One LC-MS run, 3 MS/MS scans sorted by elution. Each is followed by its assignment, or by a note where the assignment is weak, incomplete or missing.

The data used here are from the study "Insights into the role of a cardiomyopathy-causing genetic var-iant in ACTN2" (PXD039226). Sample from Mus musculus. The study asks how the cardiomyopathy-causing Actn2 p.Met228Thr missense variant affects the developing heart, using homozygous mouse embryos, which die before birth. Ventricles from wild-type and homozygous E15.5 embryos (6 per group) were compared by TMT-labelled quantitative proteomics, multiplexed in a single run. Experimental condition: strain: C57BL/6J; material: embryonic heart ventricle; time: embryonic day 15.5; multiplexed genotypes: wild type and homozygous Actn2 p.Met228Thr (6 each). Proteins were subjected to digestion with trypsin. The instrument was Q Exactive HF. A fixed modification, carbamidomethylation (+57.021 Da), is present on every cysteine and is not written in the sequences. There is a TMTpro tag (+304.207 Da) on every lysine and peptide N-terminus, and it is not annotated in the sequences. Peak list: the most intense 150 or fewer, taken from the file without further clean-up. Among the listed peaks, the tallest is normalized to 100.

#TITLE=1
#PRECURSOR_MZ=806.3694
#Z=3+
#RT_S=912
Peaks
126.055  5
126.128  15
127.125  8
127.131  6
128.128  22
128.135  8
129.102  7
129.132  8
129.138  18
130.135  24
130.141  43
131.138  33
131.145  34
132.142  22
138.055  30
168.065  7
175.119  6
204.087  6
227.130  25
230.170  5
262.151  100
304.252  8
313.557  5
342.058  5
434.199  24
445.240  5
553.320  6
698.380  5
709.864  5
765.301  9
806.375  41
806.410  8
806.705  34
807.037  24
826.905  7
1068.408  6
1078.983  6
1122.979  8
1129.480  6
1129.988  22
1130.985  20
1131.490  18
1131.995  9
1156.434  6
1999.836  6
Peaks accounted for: y1 at 175.119, y2 at 262.151, y4 at 434.199, y7 at 765.301, y10 at 1068.408, b13^2+ at 826.905, b6-17^2+ at 445.240, b11-18^2+ at 709.864, prec^3+ at 806.375, reporter ion at 126.128, reporter ion at 127.125, reporter ion at 127.131, reporter ion at 128.128, reporter ion at 128.135, reporter ion at 129.132, reporter ion at 129.138, reporter ion at 130.135, reporter ion at 130.141, reporter ion at 131.138, reporter ion at 131.145, reporter ion at 132.142, prec^3+ isotope at 806.705, prec^3+ 2nd isotope at 807.037
Top hit: SRPSSSVQESSSESEDGDSR (strong, 90%)

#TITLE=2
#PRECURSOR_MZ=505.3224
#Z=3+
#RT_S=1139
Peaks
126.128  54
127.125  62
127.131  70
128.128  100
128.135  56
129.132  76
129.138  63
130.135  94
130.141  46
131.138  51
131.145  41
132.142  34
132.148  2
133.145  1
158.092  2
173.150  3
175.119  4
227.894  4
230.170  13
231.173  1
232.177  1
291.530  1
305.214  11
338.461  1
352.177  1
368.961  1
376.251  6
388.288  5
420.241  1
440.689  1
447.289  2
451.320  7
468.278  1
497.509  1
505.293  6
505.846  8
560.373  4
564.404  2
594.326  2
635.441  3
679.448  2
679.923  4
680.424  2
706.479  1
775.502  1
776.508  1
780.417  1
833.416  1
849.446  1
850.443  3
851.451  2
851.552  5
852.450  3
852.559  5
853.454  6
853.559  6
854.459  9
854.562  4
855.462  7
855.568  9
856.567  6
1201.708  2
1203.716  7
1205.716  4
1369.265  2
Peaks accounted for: none
Top hit: unknown

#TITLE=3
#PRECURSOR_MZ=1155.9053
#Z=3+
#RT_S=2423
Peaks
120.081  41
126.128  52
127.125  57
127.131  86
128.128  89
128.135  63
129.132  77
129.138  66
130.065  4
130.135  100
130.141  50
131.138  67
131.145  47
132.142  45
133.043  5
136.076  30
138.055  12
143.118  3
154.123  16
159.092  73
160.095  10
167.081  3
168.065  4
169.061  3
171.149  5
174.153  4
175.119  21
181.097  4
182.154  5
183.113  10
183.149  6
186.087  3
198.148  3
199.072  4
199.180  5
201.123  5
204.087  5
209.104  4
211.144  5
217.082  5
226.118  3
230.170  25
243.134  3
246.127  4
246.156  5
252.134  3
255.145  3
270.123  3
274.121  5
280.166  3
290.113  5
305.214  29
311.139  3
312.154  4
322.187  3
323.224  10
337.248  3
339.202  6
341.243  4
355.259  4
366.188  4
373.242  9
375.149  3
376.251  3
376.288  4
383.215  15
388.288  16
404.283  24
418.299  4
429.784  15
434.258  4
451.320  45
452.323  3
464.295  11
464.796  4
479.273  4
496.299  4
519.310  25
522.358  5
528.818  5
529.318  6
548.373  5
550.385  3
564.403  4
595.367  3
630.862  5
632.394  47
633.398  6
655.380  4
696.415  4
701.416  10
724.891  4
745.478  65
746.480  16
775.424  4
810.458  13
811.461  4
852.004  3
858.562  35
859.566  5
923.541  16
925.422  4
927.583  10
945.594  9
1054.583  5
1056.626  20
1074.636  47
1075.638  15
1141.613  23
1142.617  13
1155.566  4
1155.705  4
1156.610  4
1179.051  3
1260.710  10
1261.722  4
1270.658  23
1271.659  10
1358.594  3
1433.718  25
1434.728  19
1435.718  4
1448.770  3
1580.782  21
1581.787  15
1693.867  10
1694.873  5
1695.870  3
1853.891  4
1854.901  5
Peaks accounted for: none
Top hit: unknown